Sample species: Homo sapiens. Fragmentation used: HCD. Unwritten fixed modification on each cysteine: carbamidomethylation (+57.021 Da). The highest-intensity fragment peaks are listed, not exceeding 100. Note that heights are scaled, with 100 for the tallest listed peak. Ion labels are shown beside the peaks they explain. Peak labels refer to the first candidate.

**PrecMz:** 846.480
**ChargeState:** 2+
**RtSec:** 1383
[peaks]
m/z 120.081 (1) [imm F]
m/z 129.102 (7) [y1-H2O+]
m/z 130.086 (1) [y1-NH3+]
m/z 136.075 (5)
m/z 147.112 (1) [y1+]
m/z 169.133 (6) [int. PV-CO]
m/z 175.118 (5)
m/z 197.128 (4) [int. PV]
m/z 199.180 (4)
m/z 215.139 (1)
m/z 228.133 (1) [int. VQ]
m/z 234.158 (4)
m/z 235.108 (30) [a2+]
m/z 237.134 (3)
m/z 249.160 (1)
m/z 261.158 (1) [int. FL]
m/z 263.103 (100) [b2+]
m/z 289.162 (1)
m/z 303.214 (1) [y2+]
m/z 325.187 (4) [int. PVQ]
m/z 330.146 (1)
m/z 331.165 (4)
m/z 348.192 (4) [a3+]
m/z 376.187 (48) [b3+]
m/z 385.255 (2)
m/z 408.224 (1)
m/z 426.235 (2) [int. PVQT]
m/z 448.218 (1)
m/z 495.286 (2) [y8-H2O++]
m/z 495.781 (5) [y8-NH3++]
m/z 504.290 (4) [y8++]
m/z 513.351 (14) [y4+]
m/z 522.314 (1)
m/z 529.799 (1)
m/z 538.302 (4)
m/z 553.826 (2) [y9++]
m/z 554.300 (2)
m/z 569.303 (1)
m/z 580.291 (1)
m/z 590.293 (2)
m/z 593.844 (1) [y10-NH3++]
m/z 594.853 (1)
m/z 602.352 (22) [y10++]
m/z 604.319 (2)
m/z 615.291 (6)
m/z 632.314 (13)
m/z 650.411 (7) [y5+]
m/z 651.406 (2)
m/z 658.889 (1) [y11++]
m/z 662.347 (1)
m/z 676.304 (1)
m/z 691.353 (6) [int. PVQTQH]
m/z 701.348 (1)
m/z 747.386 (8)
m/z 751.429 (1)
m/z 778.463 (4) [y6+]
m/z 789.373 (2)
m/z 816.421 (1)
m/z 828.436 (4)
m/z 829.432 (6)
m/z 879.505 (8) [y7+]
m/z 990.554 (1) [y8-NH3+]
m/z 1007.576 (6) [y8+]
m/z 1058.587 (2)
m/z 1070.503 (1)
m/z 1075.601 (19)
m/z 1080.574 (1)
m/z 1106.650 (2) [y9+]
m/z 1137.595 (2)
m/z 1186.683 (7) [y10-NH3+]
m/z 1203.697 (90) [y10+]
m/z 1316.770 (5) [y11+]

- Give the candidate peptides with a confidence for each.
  {"DFLIPVQTQHPIRK": "very strong, 99%"}

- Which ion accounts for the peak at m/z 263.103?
  The peak at m/z 263.103 is assigned to b2+, which represents the first 2 residues (DF), charge 1+.

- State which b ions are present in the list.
  b2 and b3.

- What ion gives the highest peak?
  The ion b2+ accounts for m/z 263.103: the first 2 residues (DF), charge 1+.

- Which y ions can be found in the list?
  y1, y2, y4, y5, y6, y7, y8, y9, y10 and y11.